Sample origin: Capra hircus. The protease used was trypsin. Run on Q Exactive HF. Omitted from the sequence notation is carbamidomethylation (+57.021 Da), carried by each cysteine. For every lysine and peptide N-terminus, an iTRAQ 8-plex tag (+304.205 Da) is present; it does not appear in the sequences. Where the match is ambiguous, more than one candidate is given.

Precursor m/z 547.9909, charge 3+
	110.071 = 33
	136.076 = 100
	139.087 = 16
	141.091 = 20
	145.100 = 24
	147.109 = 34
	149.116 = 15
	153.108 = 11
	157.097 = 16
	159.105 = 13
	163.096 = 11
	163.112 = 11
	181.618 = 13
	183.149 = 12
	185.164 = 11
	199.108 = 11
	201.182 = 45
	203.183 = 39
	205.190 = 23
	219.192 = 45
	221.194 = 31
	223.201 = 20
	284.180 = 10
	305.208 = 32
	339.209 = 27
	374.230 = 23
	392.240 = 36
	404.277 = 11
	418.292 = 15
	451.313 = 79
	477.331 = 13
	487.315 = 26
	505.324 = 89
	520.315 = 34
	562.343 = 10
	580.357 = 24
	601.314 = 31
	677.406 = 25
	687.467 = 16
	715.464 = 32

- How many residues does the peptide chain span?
  Peptide length = 9 residues.

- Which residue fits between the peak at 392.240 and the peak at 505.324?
  The step is 113.084; leucine or isoleucine (L/I) has residue mass 113.084 and matches it.

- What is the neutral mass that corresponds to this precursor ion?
  Using (m/z − 1.00728) × 3, the mass is 1640.951 Da.

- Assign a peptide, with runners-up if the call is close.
  SLPIYSPEK (very high, 99%)

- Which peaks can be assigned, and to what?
  Y immonium (136.08), b2 (505.32), y1 (451.31), b1 (392.24), cleaved tag (305.21), b4 (715.46), y3++ (339.21), b2-H2O (487.32), y3 (677.41), y2 (580.36), a4 (687.47), a2 (477.33), y2-H2O (562.34)